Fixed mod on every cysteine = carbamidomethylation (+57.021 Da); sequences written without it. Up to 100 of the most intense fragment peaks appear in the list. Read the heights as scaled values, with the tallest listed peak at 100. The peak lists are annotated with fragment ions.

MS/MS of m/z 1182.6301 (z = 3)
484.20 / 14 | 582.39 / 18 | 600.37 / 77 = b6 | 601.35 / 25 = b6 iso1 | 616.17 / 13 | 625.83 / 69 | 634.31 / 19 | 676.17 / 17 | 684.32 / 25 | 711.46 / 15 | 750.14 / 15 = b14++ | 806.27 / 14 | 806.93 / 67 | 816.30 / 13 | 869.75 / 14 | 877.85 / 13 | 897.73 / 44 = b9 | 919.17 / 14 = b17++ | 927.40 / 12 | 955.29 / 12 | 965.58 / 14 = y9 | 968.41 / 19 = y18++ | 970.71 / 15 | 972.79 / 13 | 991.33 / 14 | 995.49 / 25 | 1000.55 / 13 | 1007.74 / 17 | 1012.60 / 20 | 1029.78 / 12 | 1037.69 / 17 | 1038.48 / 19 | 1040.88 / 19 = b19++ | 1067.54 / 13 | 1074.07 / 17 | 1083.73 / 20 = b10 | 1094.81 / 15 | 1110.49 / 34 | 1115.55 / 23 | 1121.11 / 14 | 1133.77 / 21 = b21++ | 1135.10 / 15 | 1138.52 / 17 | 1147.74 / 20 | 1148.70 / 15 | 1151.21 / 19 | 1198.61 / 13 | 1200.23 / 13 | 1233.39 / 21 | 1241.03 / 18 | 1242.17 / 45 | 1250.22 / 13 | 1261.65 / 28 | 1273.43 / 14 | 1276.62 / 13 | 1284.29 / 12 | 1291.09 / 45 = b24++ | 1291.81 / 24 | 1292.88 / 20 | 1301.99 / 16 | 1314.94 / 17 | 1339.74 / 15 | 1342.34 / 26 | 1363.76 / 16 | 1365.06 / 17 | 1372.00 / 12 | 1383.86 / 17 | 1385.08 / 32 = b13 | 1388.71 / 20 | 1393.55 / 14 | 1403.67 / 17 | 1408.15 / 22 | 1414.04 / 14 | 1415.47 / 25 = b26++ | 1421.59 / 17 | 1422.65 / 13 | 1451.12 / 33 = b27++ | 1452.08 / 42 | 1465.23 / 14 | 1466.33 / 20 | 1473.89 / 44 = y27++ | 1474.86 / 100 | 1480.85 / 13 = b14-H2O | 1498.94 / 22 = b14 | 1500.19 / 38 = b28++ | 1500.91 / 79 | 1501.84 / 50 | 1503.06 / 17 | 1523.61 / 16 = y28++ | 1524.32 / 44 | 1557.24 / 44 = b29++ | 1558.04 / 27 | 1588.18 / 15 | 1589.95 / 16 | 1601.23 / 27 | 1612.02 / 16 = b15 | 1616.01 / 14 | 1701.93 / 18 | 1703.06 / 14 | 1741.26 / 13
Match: DASVKVPAEWTTVNIKPKDSVSEVTFAVLSQLS (0.90)
Mods: none; Matched intensity: 26%; Backbone bonds with an ion: 15 of 32; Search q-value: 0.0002; Taxon: Schizosaccharomyces pombe; Measured neutral mass: 3544.868 Da

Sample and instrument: Organism of origin: Schizosaccharomyces pombe OY26. Sample details: strain: oy26; material: whole cell lysate; extract: in-gel digest with AspN. The proteins underwent Asp-N digestion. For these measurements the instrument was LTQ Orbitrap Elite and fragmentation was done by CID. Low-resolution MS/MS; allow 0.5 m/z on fragment masses.